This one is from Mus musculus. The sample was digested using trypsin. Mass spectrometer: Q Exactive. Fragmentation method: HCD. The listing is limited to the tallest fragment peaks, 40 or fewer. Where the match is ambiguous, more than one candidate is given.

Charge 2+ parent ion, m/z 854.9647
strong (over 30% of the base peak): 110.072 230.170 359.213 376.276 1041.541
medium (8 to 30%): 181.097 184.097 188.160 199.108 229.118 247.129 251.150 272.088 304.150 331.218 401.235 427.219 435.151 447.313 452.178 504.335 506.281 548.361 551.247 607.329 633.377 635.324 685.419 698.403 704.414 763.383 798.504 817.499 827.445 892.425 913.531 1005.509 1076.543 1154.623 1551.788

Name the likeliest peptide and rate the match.
(+229.16)-EFEQELAEQK(+229.16)
Chance of being right: 99%

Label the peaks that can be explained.
230.17 (tag ion); 376.28 (y1); 359.21 (b1); 892.43 (b5); 504.34 (y2); 635.32 (b3); 331.22 (a1); 506.28 (b2); 704.41 (y4); 1005.51 (b6); 763.38 (b4); 633.38 (y3); 817.50 (y5); 1076.54 (b7); 607.33 (a3)

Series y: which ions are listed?
y1, y2, y3, y4 and y5.